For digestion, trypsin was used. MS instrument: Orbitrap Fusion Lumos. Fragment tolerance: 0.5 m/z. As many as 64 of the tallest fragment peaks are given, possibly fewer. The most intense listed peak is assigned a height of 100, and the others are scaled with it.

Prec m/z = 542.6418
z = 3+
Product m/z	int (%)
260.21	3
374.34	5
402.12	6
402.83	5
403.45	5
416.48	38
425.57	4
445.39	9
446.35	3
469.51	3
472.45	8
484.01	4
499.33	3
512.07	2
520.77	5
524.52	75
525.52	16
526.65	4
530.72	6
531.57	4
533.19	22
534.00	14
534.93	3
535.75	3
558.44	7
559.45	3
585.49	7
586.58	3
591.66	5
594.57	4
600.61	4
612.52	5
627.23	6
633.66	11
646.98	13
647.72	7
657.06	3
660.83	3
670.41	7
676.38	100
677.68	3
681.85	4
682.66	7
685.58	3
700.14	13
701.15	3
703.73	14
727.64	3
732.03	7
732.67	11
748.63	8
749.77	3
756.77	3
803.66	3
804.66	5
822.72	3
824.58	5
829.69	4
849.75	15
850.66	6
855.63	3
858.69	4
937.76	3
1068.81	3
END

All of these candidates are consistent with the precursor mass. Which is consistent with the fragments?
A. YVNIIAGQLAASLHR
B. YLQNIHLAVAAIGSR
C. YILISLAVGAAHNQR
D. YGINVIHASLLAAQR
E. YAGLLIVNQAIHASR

Choice D (YGINVIHASLLAAQR).

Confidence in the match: 99%
Peak annotations:
* 703.73 = y13^2+
* 646.98 = y12^2+
* 445.39 = y4
* 558.44 = y5
* 732.03 = y14^2+
* 374.34 = y3
* 484.01 = y9^2+
* 559.45 = y5 13C
* 446.35 = y4 13C